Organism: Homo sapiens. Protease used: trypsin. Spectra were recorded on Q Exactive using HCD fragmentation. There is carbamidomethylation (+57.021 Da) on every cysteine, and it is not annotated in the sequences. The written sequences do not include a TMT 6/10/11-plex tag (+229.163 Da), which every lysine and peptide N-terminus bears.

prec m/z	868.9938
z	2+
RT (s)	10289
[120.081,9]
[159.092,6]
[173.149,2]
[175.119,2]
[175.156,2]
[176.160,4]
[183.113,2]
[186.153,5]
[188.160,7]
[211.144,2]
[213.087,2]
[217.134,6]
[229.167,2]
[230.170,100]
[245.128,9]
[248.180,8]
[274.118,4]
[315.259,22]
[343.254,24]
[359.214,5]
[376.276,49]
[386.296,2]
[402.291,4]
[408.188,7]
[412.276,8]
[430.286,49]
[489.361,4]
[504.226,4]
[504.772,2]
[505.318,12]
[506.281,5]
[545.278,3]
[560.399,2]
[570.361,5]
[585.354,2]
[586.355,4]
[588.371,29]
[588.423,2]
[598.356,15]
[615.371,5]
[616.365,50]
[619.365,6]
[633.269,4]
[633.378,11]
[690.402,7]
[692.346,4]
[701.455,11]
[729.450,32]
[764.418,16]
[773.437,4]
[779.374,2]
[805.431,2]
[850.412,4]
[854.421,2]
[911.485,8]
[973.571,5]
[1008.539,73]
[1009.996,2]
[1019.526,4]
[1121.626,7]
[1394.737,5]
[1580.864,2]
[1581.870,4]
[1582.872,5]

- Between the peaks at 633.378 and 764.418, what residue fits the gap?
  That is a gap of 131.040, so it matches methionine (M) (residue mass 131.040).

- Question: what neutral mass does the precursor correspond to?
  1735.973 Da; that is (m/z − 1.00728) times 2.

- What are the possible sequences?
  ISWIPFMQEK (confidence 0.99)

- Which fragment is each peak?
  y1 = 376.28; y2 = 505.32; y3 = 633.38; y4 = 764.42; y5 = 911.49; y6 = 1008.54; y6 2+ = 504.77; y7 = 1121.63; y9 = 1394.74; b1 = 343.25; b2 = 430.29; b3 = 616.37; b4 = 729.45; b6 = 973.57; y3-H2O = 615.37; b2-H2O = 412.28; b3-H2O = 598.36; a1 = 315.26; a2 = 402.29; a3 = 588.37; a4 = 701.46; IP internal = 211.14; PF-CO internal = 217.13; PF internal = 245.13; SW internal = 274.12; PFMQ internal = 504.23; PFMQE internal = 633.27; imm. F = 120.08; imm. W = 159.09; cleaved tag = 230.17

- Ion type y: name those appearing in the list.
  y1, y2, y3, y4, y5, y6, y7 and y9.

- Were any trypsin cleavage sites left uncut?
  There are none.

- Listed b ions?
  b1, b2, b3, b4 and b6.